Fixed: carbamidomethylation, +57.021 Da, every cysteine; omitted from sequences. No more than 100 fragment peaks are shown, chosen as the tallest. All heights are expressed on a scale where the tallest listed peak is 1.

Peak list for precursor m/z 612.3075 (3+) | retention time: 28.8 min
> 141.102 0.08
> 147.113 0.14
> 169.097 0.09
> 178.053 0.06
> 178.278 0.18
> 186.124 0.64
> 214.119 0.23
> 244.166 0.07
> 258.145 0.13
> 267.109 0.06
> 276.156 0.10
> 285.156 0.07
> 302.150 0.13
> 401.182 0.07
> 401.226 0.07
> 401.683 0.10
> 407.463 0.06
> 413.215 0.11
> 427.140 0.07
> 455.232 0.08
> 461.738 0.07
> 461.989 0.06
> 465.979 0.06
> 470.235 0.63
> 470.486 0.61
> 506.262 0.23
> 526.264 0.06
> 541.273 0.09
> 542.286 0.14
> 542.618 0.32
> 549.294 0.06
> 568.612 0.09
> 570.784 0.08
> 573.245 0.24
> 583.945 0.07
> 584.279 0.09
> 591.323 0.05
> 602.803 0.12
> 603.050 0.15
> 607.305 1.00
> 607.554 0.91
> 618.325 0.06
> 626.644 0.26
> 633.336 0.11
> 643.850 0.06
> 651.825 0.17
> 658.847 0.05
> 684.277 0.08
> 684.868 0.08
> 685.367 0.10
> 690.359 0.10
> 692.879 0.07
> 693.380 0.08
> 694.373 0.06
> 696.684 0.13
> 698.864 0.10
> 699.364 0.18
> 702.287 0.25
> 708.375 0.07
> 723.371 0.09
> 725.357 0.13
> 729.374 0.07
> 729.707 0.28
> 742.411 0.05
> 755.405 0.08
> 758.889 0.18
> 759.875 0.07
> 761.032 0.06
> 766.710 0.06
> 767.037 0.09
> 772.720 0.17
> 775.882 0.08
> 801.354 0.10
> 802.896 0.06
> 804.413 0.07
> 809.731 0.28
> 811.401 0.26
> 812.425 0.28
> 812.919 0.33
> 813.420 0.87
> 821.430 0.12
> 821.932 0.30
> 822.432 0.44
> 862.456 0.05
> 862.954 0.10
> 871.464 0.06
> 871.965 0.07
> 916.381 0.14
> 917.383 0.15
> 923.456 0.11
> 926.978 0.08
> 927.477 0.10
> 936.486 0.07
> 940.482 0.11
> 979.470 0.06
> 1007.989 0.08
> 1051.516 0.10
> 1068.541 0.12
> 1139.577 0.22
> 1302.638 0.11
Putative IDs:
#1 NVATFYAQQGTLHEQK (confidence 0.99)
Chemical formula: C81H123N23O26
Theoretical neutral mass: 1833.9010 Da
Precursor error: -0.2 ppm
Matched intensity: 20%
Bond coverage: 11 of 15
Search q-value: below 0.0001
Source protein: NEDD4-binding protein 2 (N4BP2, Q86UW6)
Precursor neutral mass: 1833.901 Da
Residues whose order the peaks leave open: N1-V2, T11-L12, H13-Q15
Identified fragments:
y1 147.113
a2 186.124
b2 214.119
y2-NH3 258.145
b3 285.156
y8-H2O²⁺ 461.738
y9-NH3²⁺ 526.264
y4 541.273
y11²⁺ 651.825
y12²⁺ 725.357
y6 755.405
y13²⁺ 775.882
y14-NH3²⁺ 802.896
y14²⁺ 811.401
y7 812.425
y8-NH3 923.456
y8 940.482
y9-NH3 1051.516
y9 1068.541
y10 1139.577
y11 1302.638

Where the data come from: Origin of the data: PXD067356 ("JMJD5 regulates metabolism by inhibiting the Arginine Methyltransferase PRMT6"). The study's record names Homo sapiens and Mus musculus. The study asks how the dioxygenase JMJD5 acts on its targets and identifies arginine hydroxylation of ISY1, which then inhibits PRMT6. These runs analyse ISY1 in the presence of wild-type or catalytically dead JMJD5, in triplicate, presumably to detect the JMJD5-dependent hydroxylation. Sample details: genotype: JMJD5 catalytically dead mutant. Enzyme used for proteolysis: trypsin. These are HCD spectra acquired on Orbitrap Fusion Lumos.